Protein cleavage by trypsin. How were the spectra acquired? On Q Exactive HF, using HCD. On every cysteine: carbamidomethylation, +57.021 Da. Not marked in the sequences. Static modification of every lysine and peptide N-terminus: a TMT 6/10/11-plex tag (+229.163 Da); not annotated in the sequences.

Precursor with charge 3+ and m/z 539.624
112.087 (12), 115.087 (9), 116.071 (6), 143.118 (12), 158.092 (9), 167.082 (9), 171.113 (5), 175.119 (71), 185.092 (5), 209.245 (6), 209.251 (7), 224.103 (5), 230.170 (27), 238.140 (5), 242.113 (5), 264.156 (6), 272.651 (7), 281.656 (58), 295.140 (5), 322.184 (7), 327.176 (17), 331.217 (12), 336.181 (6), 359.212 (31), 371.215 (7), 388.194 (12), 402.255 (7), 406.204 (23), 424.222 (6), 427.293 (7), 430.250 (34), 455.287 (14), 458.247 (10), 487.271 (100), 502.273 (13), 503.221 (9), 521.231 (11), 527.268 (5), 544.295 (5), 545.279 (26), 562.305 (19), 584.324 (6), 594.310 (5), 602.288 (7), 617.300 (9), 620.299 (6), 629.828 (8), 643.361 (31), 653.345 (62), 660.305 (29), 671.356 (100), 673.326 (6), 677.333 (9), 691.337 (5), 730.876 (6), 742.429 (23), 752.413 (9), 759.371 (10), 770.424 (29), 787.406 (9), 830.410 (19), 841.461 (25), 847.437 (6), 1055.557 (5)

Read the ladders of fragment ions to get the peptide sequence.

The precursor m/z of 539.624 at charge 3+ translates to a neutral mass of 1615.850 Da.

Beginning at water plus a proton (19.018), read the y ions from the C-terminus:
y1 175.119: +156.101 = R
y2 331.217: +156.098 = R
y? 562.305: +231.088 = a gap of unknown composition
y? 677.333: +115.028 = D
y? 847.437: +170.104 = possibly A + V, or G + L/I (order not shown)
From the final y ion to the whole peptide (MH+): 769.42 = a gap of unknown composition

The b ions, taken from the N-terminus, build up from a proton (1.007):
b1 359.212: +358.205 = E with the terminal +229.16
b2 430.250: +71.038 = A
b3 487.271: +57.021 = G
b4 584.324: +97.053 = P
b5 671.356: +87.032 = S
b6 770.424: +99.068 = V
b7 841.461: +71.037 = A
b9 1055.557: +214.096 = possibly D + V (order not shown)

The complement of y 677.333 lies 99.07 from b 841.461: V

Reading, N- to C-terminus: EAGPSVAVD[gap 231.088]RR (unresolved stretches are given as masses).

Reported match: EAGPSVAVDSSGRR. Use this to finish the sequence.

SSG weighs 231.086, for the gap of 231.088.
Calculated mass 1615.848 Da; observed 1615.850 Da.

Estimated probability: 0.99
Annotation: 175.119 [y(1) +R] | 331.217 [y(2) +R] | 238.140 [y(4)^2 +SG] | 562.305 [y(5) +S] | 281.656 [y(5)^2] | 677.333 [y(6) +D] | 847.437 [y(8) +AV] | 424.222 [y(8)^2] | 594.310 [y(12)^2] | 629.828 [y(13)^2 +A] | 359.212 [b(1) +E] | 430.250 [b(2) +A] | 487.271 [b(3) +G] | 584.324 [b(4) +P] | 671.356 [b(5) +S] | 770.424 [b(6) +V] | 841.461 [b(7) +A] | 1055.557 [b(9) +VD] | 158.092 [y(1)-NH3] | 371.215 [y(3)-NH3] | 458.247 [y(4)-NH3] | 544.295 [y(5)-H2O] | 545.279 [y(5)-NH3] | 272.651 [y(5)-H2O^2] | 660.305 [y(6)-NH3] | 759.371 [y(7)-NH3] | 830.410 [y(8)-NH3] | 653.345 [b(5)-H2O] | 752.413 [b(6)-H2O] | 402.255 [a(2)] | 643.361 [a(5)] | 742.429 [a(6)] | 143.118 [int VA-CO] | 167.082 [int PS-H2O] | 171.113 [int VA] | 185.092 [int PS] | 224.103 [int GPS-H2O] | 242.113 [int GPS] | 388.194 [int SSGR] | 112.087 [immonium R-NH3] | 230.170 [whole tag]